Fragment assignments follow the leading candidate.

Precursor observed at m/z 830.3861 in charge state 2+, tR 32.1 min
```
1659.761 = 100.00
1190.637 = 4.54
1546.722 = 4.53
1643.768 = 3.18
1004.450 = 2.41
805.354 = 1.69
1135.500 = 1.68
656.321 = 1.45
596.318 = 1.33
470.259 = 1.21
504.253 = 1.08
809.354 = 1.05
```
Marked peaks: 504.253 is y4; 805.354 is y6; 1004.450 is y8; 1135.500 is y9; 656.321 is b6; 1659.761 is precursor
Best match: LPAGWMAQWDNQSR, high
Modified residues: none | Precursor mass error: -2.8 ppm | Share of listed intensity explained: 87% | From protein: WW domain-containing protein (PDIGIT_LOCUS6762, A0A9W4UDH6) | Location: 25-38 | Taxon: Periconia digitata | Order not fixed by the main ion series: L1-W5, A7-Q8, W9-D10, N11-R14

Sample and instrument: In terms of species, the sample is from Periconia digitata. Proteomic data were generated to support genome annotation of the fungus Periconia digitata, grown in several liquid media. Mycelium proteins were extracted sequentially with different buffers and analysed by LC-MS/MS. Sample conditions: strain: Y3 (CNCM I-4278); material: mycelium. The peptides come from proteins digested with trypsin. Which instrument? timsTOF Pro.